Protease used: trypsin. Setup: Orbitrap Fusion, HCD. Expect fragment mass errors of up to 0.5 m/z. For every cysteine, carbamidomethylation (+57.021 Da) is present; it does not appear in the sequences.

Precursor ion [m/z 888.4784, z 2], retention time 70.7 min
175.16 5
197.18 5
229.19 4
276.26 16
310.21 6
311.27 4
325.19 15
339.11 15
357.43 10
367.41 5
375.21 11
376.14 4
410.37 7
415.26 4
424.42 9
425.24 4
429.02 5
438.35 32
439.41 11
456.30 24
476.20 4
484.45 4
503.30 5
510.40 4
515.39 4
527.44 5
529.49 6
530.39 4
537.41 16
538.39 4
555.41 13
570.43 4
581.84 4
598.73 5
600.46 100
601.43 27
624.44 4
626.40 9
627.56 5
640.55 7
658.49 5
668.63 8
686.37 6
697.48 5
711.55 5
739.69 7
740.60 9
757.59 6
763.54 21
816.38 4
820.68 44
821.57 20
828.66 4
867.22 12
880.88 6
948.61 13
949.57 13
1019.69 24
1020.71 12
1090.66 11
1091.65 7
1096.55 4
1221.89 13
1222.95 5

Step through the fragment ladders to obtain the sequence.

Charge 2+ and m/z 888.4784 put the neutral mass of the precursor at 1774.942 Da.

y series, C-terminal end first, starting from the mass of water plus a proton (19.018):
y1 175.16: +156.14 = R
y2 276.26: +101.10 = T
y3 375.21: +98.95 = V
y(n) 503.30: +128.09 = a gap, perhaps K/Q, or A + G
y(n) 600.46: +97.16 = P
y(n) 763.54: +163.08 = Y
y(n) 820.68: +57.14 = G
y(n) 948.61: +127.93 = K/Q
y(n) 1019.69: +71.08 = A
y(n) 1090.66: +70.97 = A
y(n) 1221.89: +131.23 = M
Mass difference, last y ion to MH+: 554.06 = unidentified residues

Start at 1.007 (a proton) and follow the b series from the N-terminus:
b(n) 456.30: +455.29 = unidentified residues
b(n) 555.41: +99.11 = V
b(n) 686.37: +130.96 = M
b(n) 757.59: +71.22 = A
b(n) 828.66: +71.07 = A

These singly charged ions give only part of the sequence: [455.29 Da]VMAA(K/Q)GYP[128.09 Da]VTR.

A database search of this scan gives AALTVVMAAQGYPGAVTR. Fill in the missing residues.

AALTV accounts for the 455.29 gap (calc. 455.274).
GA accounts for the 128.09 gap (calc. 128.059).
Its calculated mass is 1774.940 Da, and the precursor gives 1774.942.

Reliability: 0.99
Assignments: y1 (175.16), y2 (276.26), b4 or y3-H2O (357.43), y3 (375.21), y3 13C (376.14), b5-H2O (438.35), b5-H2O 13C (439.41), b5 (456.30), y5 (503.30), y10++ (510.40), a6 (527.44), b6-H2O (537.41), b6 (555.41), y6 (600.46), y6 13C (601.43), a7 (658.49), b7-H2O (668.63), b7 (686.37), b8 (757.59), y7 (763.54), y8 (820.68), y8 13C (821.57), b9 (828.66), y9 (948.61), y10 (1019.69), y10 13C (1020.71), y11 (1090.66), y11 13C (1091.65), y12 (1221.89), y12 13C (1222.95)